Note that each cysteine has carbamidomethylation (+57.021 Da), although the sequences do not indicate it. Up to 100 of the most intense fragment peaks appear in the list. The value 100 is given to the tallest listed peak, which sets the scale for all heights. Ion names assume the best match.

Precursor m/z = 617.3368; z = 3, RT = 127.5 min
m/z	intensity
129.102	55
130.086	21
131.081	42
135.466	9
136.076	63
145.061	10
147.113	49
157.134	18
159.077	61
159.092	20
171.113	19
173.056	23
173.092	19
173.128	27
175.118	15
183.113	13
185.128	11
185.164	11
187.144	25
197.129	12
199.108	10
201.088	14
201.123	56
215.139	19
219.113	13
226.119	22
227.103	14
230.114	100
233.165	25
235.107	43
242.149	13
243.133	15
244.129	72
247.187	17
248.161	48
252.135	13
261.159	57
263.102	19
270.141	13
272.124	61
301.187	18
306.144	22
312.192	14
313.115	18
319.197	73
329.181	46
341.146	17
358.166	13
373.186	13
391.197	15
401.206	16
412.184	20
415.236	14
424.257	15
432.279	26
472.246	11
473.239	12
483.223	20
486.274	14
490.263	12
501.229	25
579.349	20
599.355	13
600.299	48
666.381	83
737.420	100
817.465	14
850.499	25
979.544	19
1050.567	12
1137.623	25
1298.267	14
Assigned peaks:
147.113  y1 +K
248.161  y2 +T
319.197  y3 +A
432.279  y4 +L
579.349  y5 +F
666.381  y6 +S
737.420  y7 +A
850.499  y8 +L
979.544  y9 +E
1137.623  y11 +SA
173.056  b2 +DG
272.124  b3 +V
501.229  b6 +SAA
600.299  b7 +V
129.102  y1-18
130.086  y1-17
301.187  y3-18
341.146  b4-18
412.184  b5-18
483.223  b6-18
145.061  a2
244.129  a3
131.081  int. SA-28
157.134  int. LA-28
159.077  int. SA
171.113  int. AV
173.092  int. AT
173.128  int. IS-28
183.113  int. IS-18
185.128  int. LA
201.088  int. AE
201.123  int. IS
215.139  int. EL-28
230.114  int. SAA
233.165  int. FL-28
235.107  int. SF
242.149  int. AAV
243.133  int. EL
261.159  int. FL
306.144  int. ASF
329.181  int. VSAA
Best match: DGVSAAVISAELASFLATK
Chance of being right: 0.99
Modifications: none; Precursor mass error: +2.8 ppm; Share of listed intensity explained: 75%; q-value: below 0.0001; Organism: Homo sapiens; Precursor neutral mass: 1848.989 Da; Order not fixed by the main ion series: D1-G2, S4-A6, S9-A10

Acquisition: Material from Homo sapiens was analysed. The sample: strain: RT-112; material: cultured cells; genotype: empty vector control; health: urothelial carcinoma; medium: DMEM GlutaMAX with 10% fetal calf serum. Peptides were produced with trypsin as the protease. These are HCD spectra acquired on Q Exactive.